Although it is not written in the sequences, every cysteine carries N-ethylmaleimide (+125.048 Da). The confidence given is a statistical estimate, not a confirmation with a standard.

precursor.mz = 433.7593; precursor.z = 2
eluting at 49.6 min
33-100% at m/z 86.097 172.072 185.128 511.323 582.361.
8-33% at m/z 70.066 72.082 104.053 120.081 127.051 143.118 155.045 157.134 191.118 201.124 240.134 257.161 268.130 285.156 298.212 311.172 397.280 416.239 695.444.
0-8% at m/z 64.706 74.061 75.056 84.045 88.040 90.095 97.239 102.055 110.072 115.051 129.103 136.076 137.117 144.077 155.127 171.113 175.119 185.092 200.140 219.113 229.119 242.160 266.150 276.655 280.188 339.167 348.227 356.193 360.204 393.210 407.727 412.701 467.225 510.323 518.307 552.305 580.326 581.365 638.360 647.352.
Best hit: GNLANVIR(+10)
Match probability: 0.99
Modifications: a heavy SILAC label on R8 | Elemental formula: C30[13C]6H65N9[15N]4O11 | Backbone bonds with an ion: 6 of 7 | Precursor neutral mass: 865.504 Da
Assignments: 72.082 [imm V], 86.097 [imm L/I], 144.077 [a2], 155.045 [b2-17], 172.072 [b2], 185.128 [y1], 257.161 [a3], 268.130 [b3-17], 285.156 [b3], 298.212 [y2], 339.167 [b4-17], 348.227 [y6^2], 356.193 [b4], 397.280 [y3], 511.323 [y4], 582.361 [y5], 695.444 [y6]

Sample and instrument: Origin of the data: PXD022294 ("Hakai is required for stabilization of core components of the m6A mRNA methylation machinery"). Sampled organism(s): Drosophila melanogaster. Conditions of this sample: strain: S2R+; material: cells; silac mix: Hakai knockdown (heavy) vs lacZ control knockdown (light), forward. The peptides come from proteins digested with trypsin. Which instrument and fragmentation? Q Exactive Plus and HCD.